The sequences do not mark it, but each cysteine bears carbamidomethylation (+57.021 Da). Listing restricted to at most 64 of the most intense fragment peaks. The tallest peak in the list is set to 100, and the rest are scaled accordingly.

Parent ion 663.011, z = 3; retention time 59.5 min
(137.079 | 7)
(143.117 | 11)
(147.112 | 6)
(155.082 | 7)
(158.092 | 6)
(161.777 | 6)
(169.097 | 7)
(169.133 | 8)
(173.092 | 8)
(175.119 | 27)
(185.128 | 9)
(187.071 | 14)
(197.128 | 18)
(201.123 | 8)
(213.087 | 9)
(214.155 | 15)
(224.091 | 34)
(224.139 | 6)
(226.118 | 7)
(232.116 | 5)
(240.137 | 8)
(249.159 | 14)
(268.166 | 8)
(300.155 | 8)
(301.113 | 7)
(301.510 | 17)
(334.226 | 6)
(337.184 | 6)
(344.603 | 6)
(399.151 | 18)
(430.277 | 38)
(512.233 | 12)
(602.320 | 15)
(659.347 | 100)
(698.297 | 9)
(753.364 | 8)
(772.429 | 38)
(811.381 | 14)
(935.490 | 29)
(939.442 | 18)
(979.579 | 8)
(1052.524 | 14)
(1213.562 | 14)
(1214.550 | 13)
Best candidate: QLPDGELGELYIGGDALAR (confidence 90%)
Backbone bonds with an ion: 7 of 18
Precursor neutral mass: 1986.011 Da
Stretches of unproven order: Q1-E9, G14-D15, A16-A18
Marked peaks:
ion	m/z
y1-NH3	158.092
y1	175.119
internal AL	185.128
internal GE	187.071
internal PD	213.087
a2	214.155
b2-H2O	224.139
internal GEL	300.155
internal GGDA	301.113
internal PDGE	399.151
y4	430.277
internal PDGEL	512.233
y6	602.320
y7	659.347
y8	772.429
y9	935.490
b9	939.442
b10	1052.524

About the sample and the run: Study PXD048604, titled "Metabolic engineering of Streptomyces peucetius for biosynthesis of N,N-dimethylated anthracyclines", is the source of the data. Taxonomy: Streptomyces peucetius subsp. caesius. The peptides result from digestion with trypsin. How were the spectra acquired? On Q Exactive HF, using HCD.